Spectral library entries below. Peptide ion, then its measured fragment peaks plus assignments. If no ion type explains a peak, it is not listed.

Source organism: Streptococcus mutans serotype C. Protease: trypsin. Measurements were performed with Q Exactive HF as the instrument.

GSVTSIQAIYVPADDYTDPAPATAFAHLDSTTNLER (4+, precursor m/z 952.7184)
270.145 105 internal-PAT
277.157 82 internal-IY
284.124 325 internal-PAD
313.187 105 internal-IQA
327.164 70 b4-18
337.186 76 internal-PAPA
341.182 91 internal-APAT
345.176 75 b4
348.190 96 internal-AIY
399.150 554 internal-PADD
400.213 43 y3-17
414.197 79 b5-18
509.275 137 internal-PAPATA
527.279 85 b6-18
559.290 78 internal-PATAFA
663.258 108 internal-PADDYT
726.379 128 b8-18
744.389 134 b8
820.414 328 y7
839.462 109 b9-18
857.469 97 b9
863.425 79 y16-18^2
872.435 751 y16^2
897.080 99 y25^3
907.946 100 y17^2
935.443 370 y8
947.972 82 y18-17^2
956.481 999 y18^2
1002.516 94 b10-18
1013.993 155 y19^2
1020.532 77 b10
1048.525 356 y9
1064.521 184 y20^2
1101.593 85 b11-18
1185.583 482 y10
1256.619 292 y11
1336.598 42 y25-17^2
1345.111 121 y25^2
1403.698 255 y12
1474.745 131 y13
1575.756 106 y14
1743.870 302 y16
Confidence in the match: 0.99

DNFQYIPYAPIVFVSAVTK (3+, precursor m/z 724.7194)
183.148 954 internal-IP-28
201.123 146 y4-17^2
211.143 793 internal-IP
230.077 473 b2
233.128 267 internal-PY-28
248.160 157 y2
261.123 424 internal-PY
276.134 224 internal-FQ
332.160 253 internal-PYA
377.144 265 b3
405.212 197 internal-QYI
505.208 193 b4
505.296 430 y5
604.362 222 y6
751.438 977 y7
764.329 208 b6-17
850.503 999 y8
963.586 162 y9
1060.634 696 y10
Confidence in the match: 0.99

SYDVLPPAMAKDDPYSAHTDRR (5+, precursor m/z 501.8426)
175.091 50 internal-AM-28
175.119 147 y1
187.108 304 internal-DV-28
200.140 35 internal-AK
203.085 34 internal-AM
215.103 130 internal-DV
223.108 710 a2
251.102 195 b2
266.150 38 internal-PPA
279.097 69 internal-YD
300.138 92 internal-PAM
313.210 40 y2-18
314.192 35 y2-17
331.220 232 y2
359.156 31 internal-KDD
366.129 608 b3
368.185 31 y9^3
368.518 32 y9^3 13C
371.175 58 internal-PAMA
421.715 86 y7^2
430.193 44 internal-AKDD
437.203 135 a4
465.197 188 b4
468.226 39 internal-PPAMA
511.246 31 y13^3
542.768 95 y9-18^2
543.264 105 y9-17^2
550.285 46 a5
551.773 999 y9^2
554.926 66 y14^3
578.282 97 b5
578.605 61 y15^3
578.939 78 y15^3 13C
609.286 130 y10^2
610.956 201 y16^3
643.308 158 y17^3
666.799 148 y11^2
730.847 116 y12^2
757.860 34 y13-17^2
766.365 183 y13^2
831.885 114 y14^2
867.404 105 y15^2
915.933 121 y16^2
1084.527 31 y9-18
1085.519 43 y9-17
1102.538 78 y9
Confidence in the match: 0.99

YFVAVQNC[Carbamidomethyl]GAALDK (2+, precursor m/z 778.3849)
120.081 400 Imm-F
129.102 226 y1-18
130.087 45 y1-17
136.076 604 Imm-Y
143.118 66 internal-VA-28
147.113 186 y1
171.113 110 internal-VA
244.131 35 y2-18
247.144 64 internal-FV
262.140 148 y2
270.183 35 internal-VAV
283.144 999 a2
299.171 40 internal-AVQ
311.139 957 b2
318.182 111 internal-FVA
375.223 37 y3
403.140 49 internal-QNC[Carbamidomethyl]
410.207 404 b3
446.261 161 y4
453.250 40 a4
481.246 192 b4
574.322 179 y6
734.351 174 y7
848.393 366 y8
958.444 60 y9-18
959.422 289 y9-17
976.457 300 y9
1075.524 344 y10
1146.557 477 y11
1245.626 199 y12
Confidence in the match: 0.99